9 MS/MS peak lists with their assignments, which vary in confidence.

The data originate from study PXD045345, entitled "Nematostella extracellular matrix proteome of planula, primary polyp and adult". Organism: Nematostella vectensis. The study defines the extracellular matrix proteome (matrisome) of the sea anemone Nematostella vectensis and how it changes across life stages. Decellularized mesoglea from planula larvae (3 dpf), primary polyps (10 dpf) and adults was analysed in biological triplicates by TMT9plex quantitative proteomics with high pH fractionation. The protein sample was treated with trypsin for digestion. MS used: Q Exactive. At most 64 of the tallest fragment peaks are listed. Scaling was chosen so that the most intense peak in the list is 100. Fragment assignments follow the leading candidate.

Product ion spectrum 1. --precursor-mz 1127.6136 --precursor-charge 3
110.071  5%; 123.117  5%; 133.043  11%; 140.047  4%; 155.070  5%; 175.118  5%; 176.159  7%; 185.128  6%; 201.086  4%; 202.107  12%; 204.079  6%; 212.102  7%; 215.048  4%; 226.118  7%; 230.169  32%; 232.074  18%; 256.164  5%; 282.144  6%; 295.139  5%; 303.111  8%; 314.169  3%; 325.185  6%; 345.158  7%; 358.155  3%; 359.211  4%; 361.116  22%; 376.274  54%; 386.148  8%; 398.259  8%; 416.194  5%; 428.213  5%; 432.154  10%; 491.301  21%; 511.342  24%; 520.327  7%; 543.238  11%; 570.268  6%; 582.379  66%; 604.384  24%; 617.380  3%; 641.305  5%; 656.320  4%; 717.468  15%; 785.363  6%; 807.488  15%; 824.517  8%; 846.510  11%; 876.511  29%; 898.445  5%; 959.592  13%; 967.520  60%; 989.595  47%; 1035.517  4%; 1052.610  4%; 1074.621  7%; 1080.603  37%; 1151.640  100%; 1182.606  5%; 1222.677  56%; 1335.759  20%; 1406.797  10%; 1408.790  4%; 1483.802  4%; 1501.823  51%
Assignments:
mz,ion
133.043,imm C(cam)
185.128,internal-AI
201.086,internal-AE
204.079,internal-AC[Carbamidomethyl]-28
226.118,internal-PQ
230.169,whole tag
232.074,internal-AC[Carbamidomethyl]
256.164,internal-AIA
303.111,internal-AC[Carbamidomethyl]A
314.169,internal-AEI
345.158,internal-C[Carbamidomethyl]IA
361.116,internal-C[Carbamidomethyl]AE
376.274,y1
386.148,internal-PQC[Carbamidomethyl]
398.259,b2
416.194,internal-C[Carbamidomethyl]IAA
428.213,internal-PTTQ
432.154,internal-AC[Carbamidomethyl]AE
491.301,y2
511.342,b3
543.238,internal-PTTQD
570.268,internal-PQC[Carbamidomethyl]IA
582.379,b4
604.384,y3
641.305,internal-PQC[Carbamidomethyl]IAA
656.320,internal-PTTQDL
717.468,y4
807.488,b6
846.510,y5
959.592,y6
967.520,b7
1052.610,a8
1074.621,y7
1080.603,b8
1151.640,b9
1222.677,b10
1335.759,b11
1406.797,b12
1483.802,y11-18
1501.823,y11
Proposed peptide: [TMT6plex]-PAIAPQC[Carbamidomethyl]IAAIAC[Carbamidomethyl]AEIPTTQDLEIIDK[TMT6plex] - 99%
Modifications: a TMT 6/10/11-plex tag on the N-terminus, carbamidomethylation on C7, carbamidomethylation on C13 and a TMT 6/10/11-plex tag on K27
Neutral mass: 3379.819 Da

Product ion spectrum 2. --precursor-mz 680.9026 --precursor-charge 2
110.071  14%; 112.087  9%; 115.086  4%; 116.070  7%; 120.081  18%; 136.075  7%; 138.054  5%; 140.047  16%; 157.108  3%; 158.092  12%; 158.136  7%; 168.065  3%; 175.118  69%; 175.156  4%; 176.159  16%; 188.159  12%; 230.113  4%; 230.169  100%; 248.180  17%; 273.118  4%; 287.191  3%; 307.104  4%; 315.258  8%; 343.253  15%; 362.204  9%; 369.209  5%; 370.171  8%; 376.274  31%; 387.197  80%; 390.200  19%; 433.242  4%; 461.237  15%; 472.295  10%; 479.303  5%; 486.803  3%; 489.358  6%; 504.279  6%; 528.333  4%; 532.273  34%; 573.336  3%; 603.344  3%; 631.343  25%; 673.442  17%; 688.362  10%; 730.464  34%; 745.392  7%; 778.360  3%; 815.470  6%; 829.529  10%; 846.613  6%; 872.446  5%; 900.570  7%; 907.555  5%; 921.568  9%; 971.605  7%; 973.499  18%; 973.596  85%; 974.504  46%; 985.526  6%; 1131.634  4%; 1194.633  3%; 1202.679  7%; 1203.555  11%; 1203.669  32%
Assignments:
mz,ion
230.169,whole tag
362.204,a1
376.274,y1
390.200,b1
433.242,a2
461.237,b2
489.358,y2
504.279,a3
532.273,b3
603.344,a4
631.343,b4
673.442,y4
688.362,b5
730.464,y5
829.529,y6
872.446,b7
900.570,y7
971.605,y8
985.526,b8
Proposed peptide: [TMT6plex]-C[Carbamidomethyl]AAVGPSIK[TMT6plex] - 99%
Modifications: a TMT 6/10/11-plex tag on the N-terminus, carbamidomethylation on C1 and a TMT 6/10/11-plex tag on K9
Neutral mass: 1359.791 Da

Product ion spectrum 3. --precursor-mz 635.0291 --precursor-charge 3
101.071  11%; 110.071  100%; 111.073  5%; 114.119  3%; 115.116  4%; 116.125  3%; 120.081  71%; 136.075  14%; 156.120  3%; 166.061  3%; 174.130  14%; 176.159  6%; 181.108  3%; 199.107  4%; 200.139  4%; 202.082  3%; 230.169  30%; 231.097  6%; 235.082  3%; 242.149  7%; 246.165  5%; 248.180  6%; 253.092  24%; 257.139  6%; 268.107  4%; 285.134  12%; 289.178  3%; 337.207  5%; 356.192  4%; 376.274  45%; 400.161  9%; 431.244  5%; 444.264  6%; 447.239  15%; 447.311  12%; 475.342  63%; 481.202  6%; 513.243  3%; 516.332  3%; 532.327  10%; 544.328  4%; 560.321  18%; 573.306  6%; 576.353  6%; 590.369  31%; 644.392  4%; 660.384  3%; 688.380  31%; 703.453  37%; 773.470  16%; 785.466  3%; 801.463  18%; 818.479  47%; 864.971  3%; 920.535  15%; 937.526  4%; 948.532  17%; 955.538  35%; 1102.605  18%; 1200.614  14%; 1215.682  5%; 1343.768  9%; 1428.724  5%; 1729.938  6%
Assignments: none
Proposed peptide: unidentified
Neutral mass: 1902.065 Da

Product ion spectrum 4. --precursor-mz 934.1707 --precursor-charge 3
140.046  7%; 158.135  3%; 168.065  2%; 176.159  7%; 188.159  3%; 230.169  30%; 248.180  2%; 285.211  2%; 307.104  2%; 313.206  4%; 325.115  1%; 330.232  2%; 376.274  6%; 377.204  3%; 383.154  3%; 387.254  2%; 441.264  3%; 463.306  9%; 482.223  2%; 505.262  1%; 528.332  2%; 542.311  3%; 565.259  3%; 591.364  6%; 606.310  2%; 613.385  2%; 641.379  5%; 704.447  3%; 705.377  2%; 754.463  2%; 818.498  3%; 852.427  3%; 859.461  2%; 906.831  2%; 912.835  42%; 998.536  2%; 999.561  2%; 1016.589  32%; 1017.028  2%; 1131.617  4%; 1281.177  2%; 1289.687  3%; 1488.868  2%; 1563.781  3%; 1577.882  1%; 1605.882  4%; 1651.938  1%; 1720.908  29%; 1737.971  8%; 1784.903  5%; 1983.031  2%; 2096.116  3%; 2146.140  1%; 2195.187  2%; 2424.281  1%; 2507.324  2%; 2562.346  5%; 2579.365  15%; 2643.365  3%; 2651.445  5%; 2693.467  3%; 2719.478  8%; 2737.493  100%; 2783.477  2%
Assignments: none
Proposed peptide: unknown
Neutral mass: 2799.490 Da

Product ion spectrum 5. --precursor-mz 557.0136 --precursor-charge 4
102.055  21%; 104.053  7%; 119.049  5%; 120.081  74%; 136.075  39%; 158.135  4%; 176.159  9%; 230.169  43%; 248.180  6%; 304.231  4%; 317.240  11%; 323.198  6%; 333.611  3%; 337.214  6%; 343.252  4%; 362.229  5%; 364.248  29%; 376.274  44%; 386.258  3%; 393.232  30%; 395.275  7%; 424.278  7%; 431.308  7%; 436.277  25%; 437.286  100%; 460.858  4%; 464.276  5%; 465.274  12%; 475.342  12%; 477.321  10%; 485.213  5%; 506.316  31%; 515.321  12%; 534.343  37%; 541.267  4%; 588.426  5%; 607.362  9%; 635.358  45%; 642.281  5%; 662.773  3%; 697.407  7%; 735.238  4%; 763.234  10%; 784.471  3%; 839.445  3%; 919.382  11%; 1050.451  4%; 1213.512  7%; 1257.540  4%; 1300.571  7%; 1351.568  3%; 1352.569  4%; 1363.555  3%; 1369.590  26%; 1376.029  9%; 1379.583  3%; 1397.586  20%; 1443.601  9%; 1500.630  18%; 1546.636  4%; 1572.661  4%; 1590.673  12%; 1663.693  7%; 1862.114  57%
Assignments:
mz,ion
102.055,imm E
104.053,imm M
120.081,imm F
136.075,imm Y
230.169,whole tag
376.274,y1
393.232,b1
477.321,y2
506.316,b2
534.343,y3
607.362,a3
635.358,b3
697.407,y4
839.445,b5
1369.590,a10
1379.583,b10-18
1397.586,b10
1443.601,y11
1572.661,y12-18
1590.673,y12
Proposed peptide: [TMT6plex]-YLEFGEYGGNMYGTK[TMT6plex], carrying a calcium ion in place of two protons (+37.947 Da) at an undetermined site - 90%
Neutral mass: 2224.025 Da

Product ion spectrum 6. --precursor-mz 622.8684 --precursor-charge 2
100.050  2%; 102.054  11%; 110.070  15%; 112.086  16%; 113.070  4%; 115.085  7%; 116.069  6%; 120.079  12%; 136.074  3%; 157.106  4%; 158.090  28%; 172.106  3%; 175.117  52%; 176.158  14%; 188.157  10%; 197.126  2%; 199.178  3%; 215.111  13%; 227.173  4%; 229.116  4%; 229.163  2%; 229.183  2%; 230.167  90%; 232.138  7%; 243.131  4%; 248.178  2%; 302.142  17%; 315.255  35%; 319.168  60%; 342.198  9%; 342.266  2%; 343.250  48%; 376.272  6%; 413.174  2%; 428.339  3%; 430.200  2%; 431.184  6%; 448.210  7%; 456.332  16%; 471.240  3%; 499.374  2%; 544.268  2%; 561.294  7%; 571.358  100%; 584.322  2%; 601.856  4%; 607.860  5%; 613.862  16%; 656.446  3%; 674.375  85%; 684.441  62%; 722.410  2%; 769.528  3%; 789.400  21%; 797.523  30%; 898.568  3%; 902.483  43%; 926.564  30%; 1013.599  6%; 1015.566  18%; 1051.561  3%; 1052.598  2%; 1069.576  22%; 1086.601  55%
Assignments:
mz,ion
102.054,imm E
112.086,imm R-17
157.106,y1-18
158.090,y1-17
175.117,y1
199.178,internal-LI-28
215.111,y2-17
227.173,internal-LI
229.116,internal-LN[Deamidated]
230.167,whole tag
232.138,y2
243.131,internal-IE
302.142,y3-17
315.255,a1
319.168,y3
342.198,internal-LN[Deamidated]L
343.250,b1
428.339,a2
430.200,y4-18
431.184,y4-17
448.210,y4
456.332,b2
471.240,internal-N[Deamidated]LIE
544.268,y5-17
561.294,y5
571.358,b3
613.862,p-18^2+
656.446,a4
674.375,y6
684.441,b4
769.528,a5
789.400,y7
797.523,b5
898.568,a6
902.483,y8
926.564,b6
1013.599,b7
1052.598,b8-18
Proposed peptide: [TMT6plex]-ILN[Deamidated]LIESGR - 99%
Modifications: a TMT 6/10/11-plex tag on the N-terminus and deamidation on N3
Neutral mass: 1243.722 Da

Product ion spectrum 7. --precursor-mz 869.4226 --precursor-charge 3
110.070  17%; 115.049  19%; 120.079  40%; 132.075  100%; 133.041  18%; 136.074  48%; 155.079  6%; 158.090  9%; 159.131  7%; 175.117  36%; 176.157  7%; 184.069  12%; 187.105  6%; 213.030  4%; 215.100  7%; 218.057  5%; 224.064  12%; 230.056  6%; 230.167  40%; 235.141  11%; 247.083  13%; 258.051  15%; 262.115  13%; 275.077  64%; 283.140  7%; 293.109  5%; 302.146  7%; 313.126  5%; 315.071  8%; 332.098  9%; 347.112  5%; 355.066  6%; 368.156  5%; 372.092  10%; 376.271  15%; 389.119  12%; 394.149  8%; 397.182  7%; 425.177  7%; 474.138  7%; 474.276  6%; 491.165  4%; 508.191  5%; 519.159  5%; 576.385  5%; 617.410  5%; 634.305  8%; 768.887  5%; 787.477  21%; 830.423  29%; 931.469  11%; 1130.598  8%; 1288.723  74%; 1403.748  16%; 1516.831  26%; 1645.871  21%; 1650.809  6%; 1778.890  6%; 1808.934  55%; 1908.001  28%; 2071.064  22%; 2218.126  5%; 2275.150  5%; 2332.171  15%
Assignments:
mz,ion
115.049,internal-GG
120.079,imm F
133.041,imm C(cam)
136.074,imm Y
158.090,y1-17
175.117,y1
218.057,internal-C[Carbamidomethyl]G
230.167,whole tag
247.083,a2
258.051,b2-17
262.115,internal-GGF
275.077,b2
293.109,internal-YE
315.071,b3-17
332.098,b3
347.112,internal-C[Carbamidomethyl]W
368.156,internal-GFY
372.092,b4-17
389.119,b4
425.177,internal-GGFY
474.276,y3
519.159,b5-17
634.305,y4
830.423,y6
931.469,y7
1288.723,y8
1403.748,y9
1516.831,y10
1645.871,y11
1808.934,y12
1908.001,y13
2071.064,y14
2218.126,y15
2275.150,y16
2332.171,y17
Proposed peptide: NC[Carbamidomethyl]GGFYVYELDK[TMT6plex]TPVC[Carbamidomethyl]WLR - 99%
Modifications: carbamidomethylation on C2, a TMT 6/10/11-plex tag on K12 and carbamidomethylation on C16
Neutral mass: 2605.246 Da

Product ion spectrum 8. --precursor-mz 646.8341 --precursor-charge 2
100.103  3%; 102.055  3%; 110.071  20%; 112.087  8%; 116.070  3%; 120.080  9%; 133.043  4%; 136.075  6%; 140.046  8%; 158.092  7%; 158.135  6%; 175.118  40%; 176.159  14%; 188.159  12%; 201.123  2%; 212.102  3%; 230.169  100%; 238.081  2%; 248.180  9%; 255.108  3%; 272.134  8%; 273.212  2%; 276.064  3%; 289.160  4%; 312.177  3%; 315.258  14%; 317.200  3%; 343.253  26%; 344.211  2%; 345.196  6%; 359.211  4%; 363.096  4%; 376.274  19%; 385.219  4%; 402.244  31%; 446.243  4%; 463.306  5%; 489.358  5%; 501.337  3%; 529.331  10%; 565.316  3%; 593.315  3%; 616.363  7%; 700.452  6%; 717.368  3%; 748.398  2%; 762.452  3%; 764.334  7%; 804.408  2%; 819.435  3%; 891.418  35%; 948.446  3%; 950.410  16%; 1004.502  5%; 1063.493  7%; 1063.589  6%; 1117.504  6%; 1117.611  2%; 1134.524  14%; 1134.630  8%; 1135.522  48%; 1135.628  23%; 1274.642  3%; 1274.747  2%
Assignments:
mz,ion
112.087,imm R-17
133.043,imm C(cam)
158.092,y1-17
175.118,y1
230.169,whole tag
272.134,y2-17
289.160,y2
315.258,a1
343.253,b1
363.096,internal-SC[Carbamidomethyl]D
385.219,y3-17
402.244,y3
501.337,a2
529.331,b2
616.363,b3
764.334,y6
891.418,b5
950.410,y7
1004.502,b6
Proposed peptide: [TMT6plex]-LWSC[Carbamidomethyl]DLNR - 99%
Modifications: a TMT 6/10/11-plex tag on the N-terminus and carbamidomethylation on C4
Neutral mass: 1291.654 Da

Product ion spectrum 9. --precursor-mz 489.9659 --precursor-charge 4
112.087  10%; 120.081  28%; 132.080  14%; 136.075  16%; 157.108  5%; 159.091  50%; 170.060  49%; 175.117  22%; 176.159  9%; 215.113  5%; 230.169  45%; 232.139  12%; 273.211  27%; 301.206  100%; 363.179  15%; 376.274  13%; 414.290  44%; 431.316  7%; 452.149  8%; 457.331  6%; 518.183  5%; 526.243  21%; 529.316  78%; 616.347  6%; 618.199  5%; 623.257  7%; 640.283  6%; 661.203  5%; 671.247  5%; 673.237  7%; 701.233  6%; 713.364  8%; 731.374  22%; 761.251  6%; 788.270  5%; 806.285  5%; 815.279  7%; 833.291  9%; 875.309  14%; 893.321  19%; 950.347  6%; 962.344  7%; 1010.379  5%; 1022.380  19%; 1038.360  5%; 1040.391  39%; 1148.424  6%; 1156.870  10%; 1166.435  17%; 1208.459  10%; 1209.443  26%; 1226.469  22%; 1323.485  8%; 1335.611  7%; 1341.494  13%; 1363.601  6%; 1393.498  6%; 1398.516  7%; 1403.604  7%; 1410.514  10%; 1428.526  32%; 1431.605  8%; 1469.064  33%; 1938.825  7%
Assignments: none
Proposed peptide: no reliable match
Neutral mass: 1955.834 Da